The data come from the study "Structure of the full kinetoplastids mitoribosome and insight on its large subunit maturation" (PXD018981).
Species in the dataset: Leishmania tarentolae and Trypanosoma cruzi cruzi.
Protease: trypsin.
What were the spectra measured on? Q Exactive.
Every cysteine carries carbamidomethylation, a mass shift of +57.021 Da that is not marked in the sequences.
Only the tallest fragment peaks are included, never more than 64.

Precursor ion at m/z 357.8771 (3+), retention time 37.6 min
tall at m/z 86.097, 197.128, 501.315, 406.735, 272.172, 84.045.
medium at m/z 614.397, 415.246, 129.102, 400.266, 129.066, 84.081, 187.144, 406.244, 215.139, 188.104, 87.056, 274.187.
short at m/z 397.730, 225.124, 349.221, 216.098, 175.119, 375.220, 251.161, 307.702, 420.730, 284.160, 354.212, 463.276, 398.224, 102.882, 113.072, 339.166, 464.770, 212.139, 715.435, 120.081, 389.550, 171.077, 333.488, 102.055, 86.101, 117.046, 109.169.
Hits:
1. ELNTLTKPR (confident)
Modifications: none
Calculated monoisotopic mass: 1070.6084 Da
Error: +1.0 ppm
Matched intensity: 64%
Backbone bonds with an ion: 6 of 8
Annotation: 86.097 = imm. L/I, 501.315 = y4, 406.735 = y7-17^2, 272.172 = y2, 84.045 = imm. E-18, 614.397 = y5, 415.246 = y7^2, 400.266 = y3, 84.081 = imm. K-17, 406.244 = y7-18^2, 215.139 = a2, 188.104 = internal NT-28, 87.056 = imm. N, 225.124 = b2-18, 349.221 = y6-18^2, 216.098 = internal NT, 175.119 = y1, 251.161 = y4^2, 307.702 = y5^2, 463.276 = y8-17^2, 339.166 = b3-18, 102.055 = a1